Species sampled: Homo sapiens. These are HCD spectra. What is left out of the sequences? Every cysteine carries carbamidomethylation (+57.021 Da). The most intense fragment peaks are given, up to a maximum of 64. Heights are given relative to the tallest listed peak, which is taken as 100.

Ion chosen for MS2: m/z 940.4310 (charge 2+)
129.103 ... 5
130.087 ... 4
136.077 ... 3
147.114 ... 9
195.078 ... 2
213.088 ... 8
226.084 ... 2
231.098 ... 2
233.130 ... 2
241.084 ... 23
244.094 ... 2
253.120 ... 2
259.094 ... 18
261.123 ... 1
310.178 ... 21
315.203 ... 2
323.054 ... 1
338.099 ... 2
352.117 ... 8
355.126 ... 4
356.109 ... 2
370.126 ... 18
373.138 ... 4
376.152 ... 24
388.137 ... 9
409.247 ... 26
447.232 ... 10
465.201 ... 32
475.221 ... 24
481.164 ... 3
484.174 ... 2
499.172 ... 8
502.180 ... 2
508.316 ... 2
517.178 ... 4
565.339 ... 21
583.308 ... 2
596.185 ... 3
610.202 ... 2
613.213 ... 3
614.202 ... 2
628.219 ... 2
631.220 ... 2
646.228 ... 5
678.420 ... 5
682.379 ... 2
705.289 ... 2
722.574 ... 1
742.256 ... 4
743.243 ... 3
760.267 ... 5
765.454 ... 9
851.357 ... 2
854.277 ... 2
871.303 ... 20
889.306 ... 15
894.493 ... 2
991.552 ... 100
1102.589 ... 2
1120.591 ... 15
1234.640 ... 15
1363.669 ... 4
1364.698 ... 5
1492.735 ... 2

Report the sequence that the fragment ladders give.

Neutral precursor mass: 1878.847 Da, from m/z 940.4310 at charge 2+.

y series, reading in from the C-terminus, initial value water plus a proton (19.018):
y1 147.114: +128.096 = K
y2 310.178: +163.064 = Y
y3 409.247: +99.069 = V
y4 508.316: +99.069 = V
y5 565.339: +57.023 = G
y6 678.420: +113.081 = L/I
y7 765.454: +87.034 = S
y8 894.493: +129.039 = E
y9 991.552: +97.059 = P
y10 1120.591: +129.039 = E
y11 1234.640: +114.049 = N
y12 1363.669: +129.029 = E
Whole peptide (MH+) minus the last y ion: 516.19 = residues not identified by this step

Beginning at a proton (1.007), read the b ions from the N-terminus:
b2 259.094: +258.087 = a mass that would fit E + E
b3 388.137: +129.043 = E
b4 517.178: +129.041 = E
b5 646.228: +129.050 = E
b6 760.267: +114.039 = N
b7 889.306: +129.039 = E

What the steps support is <gap 258.087>EEENEPESLGVVYK; they leave the rest open. Read L as L or I.

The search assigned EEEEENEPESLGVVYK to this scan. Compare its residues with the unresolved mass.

258.087: EE, 258.085 by calculation
Peptide mass: 1878.837 Da (calculated).

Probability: 99%
Ion assignments: 129.103 -> y1-H2O, 130.087 -> y1-NH3, 136.077 -> imm(Y), 147.114 -> y1, 226.084 -> internal EN-H2O, 231.098 -> a2, 241.084 -> b2-H2O, 244.094 -> internal EN, 259.094 -> b2, 310.178 -> y2, 355.126 -> internal EEN-H2O, 370.126 -> b3-H2O, 373.138 -> internal EEN, 388.137 -> b3, 409.247 -> y3, 499.172 -> b4-H2O, 502.180 -> internal EEEN, 508.316 -> y4, 517.178 -> b4, 565.339 -> y5, 583.308 -> internal PESLGV, 628.219 -> b5-H2O, 646.228 -> b5, 678.420 -> y6, 742.256 -> b6-H2O, 743.243 -> b6-NH3, 760.267 -> b6, 765.454 -> y7, 871.303 -> b7-H2O, 889.306 -> b7, 894.493 -> y8, 991.552 -> y9, 1102.589 -> y10-H2O, 1120.591 -> y10, 1234.640 -> y11, 1363.669 -> y12, 1492.735 -> y13